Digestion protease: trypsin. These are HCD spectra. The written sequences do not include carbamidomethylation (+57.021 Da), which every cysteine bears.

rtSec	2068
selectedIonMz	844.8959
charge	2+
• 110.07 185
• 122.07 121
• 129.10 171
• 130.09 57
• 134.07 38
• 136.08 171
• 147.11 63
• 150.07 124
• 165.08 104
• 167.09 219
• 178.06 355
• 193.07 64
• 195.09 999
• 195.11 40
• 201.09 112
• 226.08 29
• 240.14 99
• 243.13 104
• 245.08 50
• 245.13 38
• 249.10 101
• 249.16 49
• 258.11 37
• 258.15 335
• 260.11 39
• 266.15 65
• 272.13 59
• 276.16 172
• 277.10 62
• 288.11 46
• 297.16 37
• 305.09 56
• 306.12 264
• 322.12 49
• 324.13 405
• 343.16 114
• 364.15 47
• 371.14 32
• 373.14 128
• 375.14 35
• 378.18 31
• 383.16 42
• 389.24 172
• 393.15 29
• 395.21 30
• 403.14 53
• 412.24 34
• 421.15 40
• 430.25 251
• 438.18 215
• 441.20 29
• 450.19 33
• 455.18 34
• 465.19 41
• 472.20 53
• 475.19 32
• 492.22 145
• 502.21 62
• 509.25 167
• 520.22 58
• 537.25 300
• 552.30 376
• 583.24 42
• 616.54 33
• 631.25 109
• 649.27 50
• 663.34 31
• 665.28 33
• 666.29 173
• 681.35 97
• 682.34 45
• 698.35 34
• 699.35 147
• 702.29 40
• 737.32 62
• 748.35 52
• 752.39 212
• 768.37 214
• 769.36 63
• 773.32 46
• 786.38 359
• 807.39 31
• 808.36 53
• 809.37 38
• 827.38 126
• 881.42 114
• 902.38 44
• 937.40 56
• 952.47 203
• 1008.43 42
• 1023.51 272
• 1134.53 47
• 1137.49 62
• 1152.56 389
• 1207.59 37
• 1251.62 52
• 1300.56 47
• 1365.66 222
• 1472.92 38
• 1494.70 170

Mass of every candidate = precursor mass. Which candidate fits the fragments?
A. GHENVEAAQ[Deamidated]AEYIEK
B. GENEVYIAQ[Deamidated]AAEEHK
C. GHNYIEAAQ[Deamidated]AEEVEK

The answer is A, GHENVEAAQ[Deamidated]AEYIEK. How many b and y ions does each candidate match? 24 for A, 1 for B and 4 for C.

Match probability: 99%
Explained peaks: 110.07 H immonium, 129.10 y1-H2O, 130.09 y1-NH3, 136.08 Y immonium, 147.11 y1, 167.09 a2, 195.09 b2, 201.09 internal-EA, 243.13 internal-IE, 258.15 y2-H2O, 272.13 internal-EAA, 276.16 y2, 306.12 b3-H2O, 324.13 b3, 343.16 internal-ENV, 364.15 internal-AEY, 389.24 y3, 421.15 b4-NH3, 438.18 b4, 472.20 internal-ENVE, 509.25 a5, 520.22 b5-NH3, 537.25 b5, 552.30 y4, 649.27 b6-NH3, 663.34 y5-H2O, 666.29 b6, 681.35 y5, 737.32 b7, 752.39 y6, 807.39 y14-H2O^2, 808.36 b8, 881.42 y7, 937.40 b9, 952.47 y8, 1008.43 b10, 1023.51 y9, 1134.53 y10-H2O, 1137.49 b11, 1152.56 y10, 1251.62 y11, 1300.56 b12, 1365.66 y12, 1494.70 y13